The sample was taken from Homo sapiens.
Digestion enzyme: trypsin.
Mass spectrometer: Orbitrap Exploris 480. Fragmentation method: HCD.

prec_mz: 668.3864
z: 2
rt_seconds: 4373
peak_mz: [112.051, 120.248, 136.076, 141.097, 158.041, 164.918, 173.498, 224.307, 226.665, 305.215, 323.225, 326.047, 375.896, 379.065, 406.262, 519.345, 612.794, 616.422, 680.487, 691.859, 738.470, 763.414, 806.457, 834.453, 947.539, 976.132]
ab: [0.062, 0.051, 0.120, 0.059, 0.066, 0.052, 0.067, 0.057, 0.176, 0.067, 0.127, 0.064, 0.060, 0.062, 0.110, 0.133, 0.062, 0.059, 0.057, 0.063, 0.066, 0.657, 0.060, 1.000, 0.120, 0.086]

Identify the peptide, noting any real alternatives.
- (+304.21)-TIEDAIAVLS [highly likely]

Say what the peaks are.
406.262 → b1 +(+304.21)-T
519.345 → b2 +I
763.414 → b4 +ED
834.453 → b5 +A
947.539 → b6 +I
806.457 → a5
305.215 → intact tag

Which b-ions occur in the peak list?
b1, b2, b4, b5 and b6.

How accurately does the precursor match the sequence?
That is an error of -2.6 ppm, since the calculated m/z is 668.3882.

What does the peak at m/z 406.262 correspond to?
The ion observed at m/z 406.262 is b1. It represents the first residue (T), charge 1+.